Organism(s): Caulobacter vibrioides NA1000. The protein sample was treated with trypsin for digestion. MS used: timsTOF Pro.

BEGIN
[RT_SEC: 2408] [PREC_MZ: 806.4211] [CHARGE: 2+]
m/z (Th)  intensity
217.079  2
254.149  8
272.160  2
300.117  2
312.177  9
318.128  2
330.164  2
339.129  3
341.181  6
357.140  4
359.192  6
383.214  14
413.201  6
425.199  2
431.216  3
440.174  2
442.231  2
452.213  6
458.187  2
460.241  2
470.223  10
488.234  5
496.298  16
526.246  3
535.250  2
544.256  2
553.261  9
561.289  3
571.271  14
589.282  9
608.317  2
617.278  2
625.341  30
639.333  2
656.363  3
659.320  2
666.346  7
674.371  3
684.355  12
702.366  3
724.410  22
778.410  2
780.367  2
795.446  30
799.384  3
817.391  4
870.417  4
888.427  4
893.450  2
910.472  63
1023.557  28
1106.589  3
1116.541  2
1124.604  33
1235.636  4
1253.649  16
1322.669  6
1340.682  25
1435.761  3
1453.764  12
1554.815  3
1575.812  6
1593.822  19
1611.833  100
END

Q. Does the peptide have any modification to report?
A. None to report.

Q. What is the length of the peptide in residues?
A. Residues: 15.

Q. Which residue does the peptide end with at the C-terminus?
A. Arginine, written R.

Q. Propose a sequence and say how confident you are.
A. GTLSETIDAVELAHR, probability 99%

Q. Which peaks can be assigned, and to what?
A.
254.15  b3-H2O
272.16  b3
300.12  internal-SET-H2O
312.18  y2
318.13  internal-SET
330.16  internal-LSE
341.18  b4-H2O
359.19  b4
383.21  y3
431.22  internal-TLSE
460.24  a5
470.22  b5-H2O
488.23  b5
496.30  y4
561.29  a6
571.27  b6-H2O
589.28  b6
608.32  y5-NH3
625.34  y5
674.37  a7
684.36  b7-H2O
702.37  b7
724.41  y6
795.45  y7
799.38  b8-H2O
817.39  b8
870.42  b9-H2O
888.43  b9
893.45  y8-NH3
910.47  y8
1023.56  y9
1106.59  y10-H2O
1116.54  b11
1124.60  y10
1235.64  y11-H2O
1253.65  y11
1322.67  y12-H2O
1340.68  y12
1435.76  y13-H2O
1453.76  y13
1554.82  y14
1611.83  p

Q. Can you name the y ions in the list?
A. y2, y3, y4, y5, y6, y7, y8, y9, y10, y11, y12, y13 and y14.